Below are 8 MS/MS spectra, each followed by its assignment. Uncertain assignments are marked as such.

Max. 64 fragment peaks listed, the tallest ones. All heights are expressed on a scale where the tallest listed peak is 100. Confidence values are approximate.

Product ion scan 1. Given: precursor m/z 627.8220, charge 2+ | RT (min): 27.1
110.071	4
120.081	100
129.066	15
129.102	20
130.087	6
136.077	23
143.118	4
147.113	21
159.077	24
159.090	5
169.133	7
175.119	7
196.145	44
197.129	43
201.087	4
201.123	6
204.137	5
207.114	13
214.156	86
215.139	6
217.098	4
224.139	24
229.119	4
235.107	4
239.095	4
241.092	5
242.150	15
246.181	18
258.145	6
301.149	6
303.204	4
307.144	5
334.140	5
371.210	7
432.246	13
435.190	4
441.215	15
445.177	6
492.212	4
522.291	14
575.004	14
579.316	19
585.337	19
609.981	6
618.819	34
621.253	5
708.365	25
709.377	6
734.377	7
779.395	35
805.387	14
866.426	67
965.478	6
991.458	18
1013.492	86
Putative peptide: QIFSAEFE[Carbamidomethyl]VK (confidence 70%)
Matched peaks:
y1 147.113
y2 246.181
y3 432.246
y4 579.316
y6 779.395
y7 866.426
y8 1013.492
b2 242.150
y1-H2O 129.102
y1-NH3 130.087
b2-H2O 224.139
b3-H2O 371.210
b7-H2O 805.387
b8-H2O 991.458
a2 214.156
precursor-H2O++ 618.819
int. SA 159.077
int. AE 201.087
int. FS-CO 207.114
int. FS-H2O 217.098
int. FS 235.107
int. FE[Carbamidomethyl] 334.140
int. FSAE 435.190
imm F 120.081

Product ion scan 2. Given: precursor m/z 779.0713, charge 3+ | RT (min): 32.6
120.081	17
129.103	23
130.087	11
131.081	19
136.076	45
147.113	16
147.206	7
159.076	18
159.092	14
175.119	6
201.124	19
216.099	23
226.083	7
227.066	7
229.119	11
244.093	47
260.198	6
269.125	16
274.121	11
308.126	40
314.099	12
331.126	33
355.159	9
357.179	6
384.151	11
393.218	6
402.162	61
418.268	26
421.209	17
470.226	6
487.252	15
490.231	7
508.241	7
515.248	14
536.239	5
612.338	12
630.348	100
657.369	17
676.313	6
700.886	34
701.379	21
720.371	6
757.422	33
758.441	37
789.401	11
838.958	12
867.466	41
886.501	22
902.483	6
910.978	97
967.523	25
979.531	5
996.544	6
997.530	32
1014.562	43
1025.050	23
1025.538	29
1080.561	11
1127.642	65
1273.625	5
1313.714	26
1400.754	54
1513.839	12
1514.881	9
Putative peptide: ASQDISGYLSWLQQKPDGTIK (confidence 75%)
Matched peaks:
y1 147.113
y2 260.198
y4 418.268
y6 630.348
y7 758.441
y8 886.501
y9 1014.562
y10 1127.642
y11 1313.714
y11++ 657.369
y12 1400.754
y12++ 700.886
y13 1513.839
y13++ 757.422
y14++ 838.958
y15++ 867.466
y16++ 910.978
y17++ 967.523
y18++ 1025.050
b2 159.076
b4 402.162
b5 515.248
y1-H2O 129.103
y1-NH3 130.087
y4-NH3++ 201.124
y6-H2O 612.338
y9-H2O 996.544
y9-NH3 997.530
y19-NH3++ 1080.561
b3-H2O 269.125
b4-H2O 384.151
a2 131.081
a5 487.252
int. SQ 216.099
int. DI 229.119
int. QD 244.093
int. SW 274.121
int. SGY 308.126
int. SQD 331.126
int. QDI 357.179
int. ISGY 421.209
imm Y 136.076
imm W 159.092

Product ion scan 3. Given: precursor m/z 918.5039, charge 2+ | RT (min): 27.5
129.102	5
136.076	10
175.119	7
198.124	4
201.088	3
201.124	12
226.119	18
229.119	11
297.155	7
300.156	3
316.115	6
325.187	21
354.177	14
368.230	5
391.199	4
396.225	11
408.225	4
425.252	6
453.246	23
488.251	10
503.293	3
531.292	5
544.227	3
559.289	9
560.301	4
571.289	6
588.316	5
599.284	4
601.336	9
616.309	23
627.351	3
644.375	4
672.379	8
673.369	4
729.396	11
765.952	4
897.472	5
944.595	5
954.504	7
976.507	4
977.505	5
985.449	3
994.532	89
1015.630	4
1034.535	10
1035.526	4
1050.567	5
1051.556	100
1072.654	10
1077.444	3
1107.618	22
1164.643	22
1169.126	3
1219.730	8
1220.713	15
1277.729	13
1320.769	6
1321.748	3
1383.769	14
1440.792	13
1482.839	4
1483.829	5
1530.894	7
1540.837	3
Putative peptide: unknown

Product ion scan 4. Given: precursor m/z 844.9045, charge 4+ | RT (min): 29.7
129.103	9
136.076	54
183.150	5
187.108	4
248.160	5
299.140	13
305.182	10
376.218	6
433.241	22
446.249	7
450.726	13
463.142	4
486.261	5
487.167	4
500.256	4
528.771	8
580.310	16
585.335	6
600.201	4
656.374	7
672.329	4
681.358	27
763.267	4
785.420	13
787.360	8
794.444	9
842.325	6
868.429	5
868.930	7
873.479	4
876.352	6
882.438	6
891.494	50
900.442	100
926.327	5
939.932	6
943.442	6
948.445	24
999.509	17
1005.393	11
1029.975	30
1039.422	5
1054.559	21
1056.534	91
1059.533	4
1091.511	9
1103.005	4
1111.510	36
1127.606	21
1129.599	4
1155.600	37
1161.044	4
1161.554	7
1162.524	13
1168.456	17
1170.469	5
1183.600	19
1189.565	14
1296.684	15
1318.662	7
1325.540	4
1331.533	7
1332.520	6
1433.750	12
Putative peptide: ISRVEAEDLGIYYC[Carbamidomethyl]WQNTHFPQTFGGGTK selected as M+2 (confidence 60%)
Matched peaks:
y2 248.160
y3 305.182
b5 585.335
b6 656.374
b7 785.420
b8 900.442
b8++ 450.726
y1-H2O 129.103
b8-H2O 882.438
b18-NH3++ 1091.511
int. YYC[Carbamidomethyl] 487.167
imm Y 136.076

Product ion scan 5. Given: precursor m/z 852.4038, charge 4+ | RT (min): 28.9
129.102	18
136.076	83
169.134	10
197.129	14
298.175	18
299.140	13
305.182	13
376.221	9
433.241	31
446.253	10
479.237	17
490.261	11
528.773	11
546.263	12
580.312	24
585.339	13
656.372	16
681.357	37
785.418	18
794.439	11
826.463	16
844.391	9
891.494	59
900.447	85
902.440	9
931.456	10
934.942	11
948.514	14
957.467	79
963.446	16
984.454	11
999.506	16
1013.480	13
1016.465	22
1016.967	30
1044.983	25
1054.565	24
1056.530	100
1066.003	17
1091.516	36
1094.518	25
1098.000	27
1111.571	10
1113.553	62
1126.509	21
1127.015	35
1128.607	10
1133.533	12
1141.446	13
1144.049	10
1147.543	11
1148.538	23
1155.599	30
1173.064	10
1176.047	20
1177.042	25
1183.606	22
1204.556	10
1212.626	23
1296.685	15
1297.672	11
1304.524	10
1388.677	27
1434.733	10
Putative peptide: ISRVEAEDVGVYYC[Carbamidomethyl]MQQREYPYTFGGGTK selected as M+3 (confidence 90%)
Intensity explained: 31%; Bonds covered: 9 of 28; Order not shown by the fragments: I1-R3, V4-E5, Y12-G26, G27-K29
Matched peaks:
y3 305.182
y26+++ 1016.465
b5 585.339
b6 656.372
b7 785.418
b8 900.447
b9 999.506
b10 1056.530
b10++ 528.773
b11 1155.599
y1-H2O 129.102
b19-H2O++ 1148.538
imm Y 136.076

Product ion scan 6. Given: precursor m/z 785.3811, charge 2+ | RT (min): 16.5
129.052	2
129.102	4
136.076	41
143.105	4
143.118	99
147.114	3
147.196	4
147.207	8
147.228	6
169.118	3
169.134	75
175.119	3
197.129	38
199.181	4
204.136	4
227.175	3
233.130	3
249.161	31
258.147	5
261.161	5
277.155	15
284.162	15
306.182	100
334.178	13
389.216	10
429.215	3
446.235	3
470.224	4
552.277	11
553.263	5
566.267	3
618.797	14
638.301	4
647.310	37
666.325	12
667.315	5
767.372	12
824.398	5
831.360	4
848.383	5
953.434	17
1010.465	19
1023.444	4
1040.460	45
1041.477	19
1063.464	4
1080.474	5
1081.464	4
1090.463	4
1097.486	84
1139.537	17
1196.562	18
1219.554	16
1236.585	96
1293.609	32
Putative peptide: IYPVSGE[Carbamidomethyl]TNYNQK (confidence 70%)
Matched peaks:
y1 147.114
y3 389.216
y4 552.277
y5 666.325
y6 767.372
y7 953.434
y8 1010.465
y9 1097.486
y10 1196.562
y11 1293.609
y11++ 647.310
b2 277.155
y1-H2O 129.102
y2-NH3 258.147
y9-NH3 1080.474
y11-H2O++ 638.301
a2 249.161
int. PVS 284.162
imm Y 136.076

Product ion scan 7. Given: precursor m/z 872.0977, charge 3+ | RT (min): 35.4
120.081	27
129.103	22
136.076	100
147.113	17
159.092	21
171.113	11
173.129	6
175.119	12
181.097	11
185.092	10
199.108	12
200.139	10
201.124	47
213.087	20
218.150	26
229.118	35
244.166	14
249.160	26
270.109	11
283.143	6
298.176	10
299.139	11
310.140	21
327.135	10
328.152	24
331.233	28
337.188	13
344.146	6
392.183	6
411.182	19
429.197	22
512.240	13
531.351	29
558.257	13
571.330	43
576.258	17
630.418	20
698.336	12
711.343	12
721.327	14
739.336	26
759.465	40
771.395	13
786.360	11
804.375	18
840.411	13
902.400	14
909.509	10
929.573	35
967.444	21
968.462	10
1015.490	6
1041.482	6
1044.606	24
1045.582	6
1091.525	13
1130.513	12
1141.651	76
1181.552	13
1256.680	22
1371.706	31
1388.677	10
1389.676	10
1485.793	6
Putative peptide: VEPTETFYYIDDPN[Deamidated]GLEVSIIAK (confidence 99%)
Intensity explained: 74%; Bonds covered: 15 of 22; Order not shown by the fragments: V1-E2, P3-F7, G15-L16, S19-I20
Matched peaks:
y1 147.113
y2 218.150
y3 331.233
y5 531.351
y6 630.418
y7 759.465
y9 929.573
y10 1044.606
y11 1141.651
y11++ 571.330
y12 1256.680
y13 1371.706
b2 229.118
b7 804.375
b8 967.444
b9 1130.513
y1-H2O 129.103
y2-H2O 200.139
b7-H2O 786.360
a2 201.124
a3 298.176
int. GL 171.113
int. PT-H2O 181.097
int. DP-CO 185.092
int. PT 199.108
int. DP 213.087
int. PN[Deamidated]G 270.109
int. YY-CO 299.139
int. EPT-H2O 310.140
int. YY 327.135
int. EPT 328.152
int. IDD 344.146
int. YID 392.183
int. PTET 429.197
int. PN[Deamidated]GLE 512.240
int. PTETFY 739.336
imm F 120.081
imm Y 136.076

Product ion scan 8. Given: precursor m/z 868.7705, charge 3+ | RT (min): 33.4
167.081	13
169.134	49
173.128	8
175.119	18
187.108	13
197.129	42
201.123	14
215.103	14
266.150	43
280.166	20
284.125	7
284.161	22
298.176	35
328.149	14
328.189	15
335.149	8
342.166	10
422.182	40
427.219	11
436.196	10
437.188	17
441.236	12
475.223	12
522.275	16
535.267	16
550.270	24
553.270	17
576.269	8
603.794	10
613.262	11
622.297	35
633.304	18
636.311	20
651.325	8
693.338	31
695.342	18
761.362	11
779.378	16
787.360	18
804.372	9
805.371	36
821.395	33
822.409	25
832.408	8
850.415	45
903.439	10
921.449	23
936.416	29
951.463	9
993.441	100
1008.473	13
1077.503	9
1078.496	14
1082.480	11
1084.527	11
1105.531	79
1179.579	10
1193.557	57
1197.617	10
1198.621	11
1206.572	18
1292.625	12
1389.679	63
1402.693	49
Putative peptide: unknown

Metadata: The digestion used trypsin. Fragmentation was carried out by HCD, with Orbitrap Fusion Lumos as the instrument.